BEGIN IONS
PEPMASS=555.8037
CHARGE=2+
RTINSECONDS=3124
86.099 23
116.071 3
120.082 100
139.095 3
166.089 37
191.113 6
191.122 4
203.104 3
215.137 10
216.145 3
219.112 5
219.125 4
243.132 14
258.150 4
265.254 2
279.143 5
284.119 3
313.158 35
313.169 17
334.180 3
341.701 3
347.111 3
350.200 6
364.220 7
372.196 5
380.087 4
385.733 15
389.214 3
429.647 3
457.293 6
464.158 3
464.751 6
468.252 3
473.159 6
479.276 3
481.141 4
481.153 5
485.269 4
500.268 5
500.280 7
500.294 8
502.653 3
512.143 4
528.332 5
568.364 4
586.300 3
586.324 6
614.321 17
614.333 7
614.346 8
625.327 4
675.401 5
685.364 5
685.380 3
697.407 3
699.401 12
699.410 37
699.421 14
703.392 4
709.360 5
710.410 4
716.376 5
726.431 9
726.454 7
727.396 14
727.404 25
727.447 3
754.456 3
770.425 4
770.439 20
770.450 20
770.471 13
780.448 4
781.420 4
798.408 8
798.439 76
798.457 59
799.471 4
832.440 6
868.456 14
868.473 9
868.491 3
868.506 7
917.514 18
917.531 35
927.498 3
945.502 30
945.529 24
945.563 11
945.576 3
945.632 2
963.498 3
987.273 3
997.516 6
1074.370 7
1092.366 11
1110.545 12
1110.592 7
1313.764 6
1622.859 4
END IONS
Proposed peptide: LETRNIAFF
ID confidence: 99%
PTMs: none | Error: +5.3 ppm | Observed mass: 1109.593 Da
Labelled peaks: immonium F = 120.08 | b7 = 798.44 | y1 = 166.09 | a6 = 699.41 | y2 = 313.16 | b8 = 945.50 | b6 = 727.40 | immonium L/I = 86.10 | a7 = 770.45 | a8 = 917.51 | b5 = 614.32 | b2 = 243.13 | a2 = 215.14 | y7 = 868.47 | b4 = 500.28 | precursor = 1110.59 | a5 = 586.32 | b8-NH3++ = 464.75 | y8 = 997.52 | int(TRN) = 372.20 | b7-H2O = 780.45 | b7-NH3 = 781.42 | b8-H2O = 927.50

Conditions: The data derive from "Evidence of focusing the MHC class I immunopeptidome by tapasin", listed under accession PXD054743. Sample origin: Homo sapiens. The sample: strain: LCL 721.220; material: B-lymphoblast cell line; genotype: HLA-B*44:05 with tapasin; extract: MHC class I immunoaffinity purified peptides, acid eluted; fraction: 6. There was no protease digestion in this experiment. The measurements were made on TripleTOF 5600.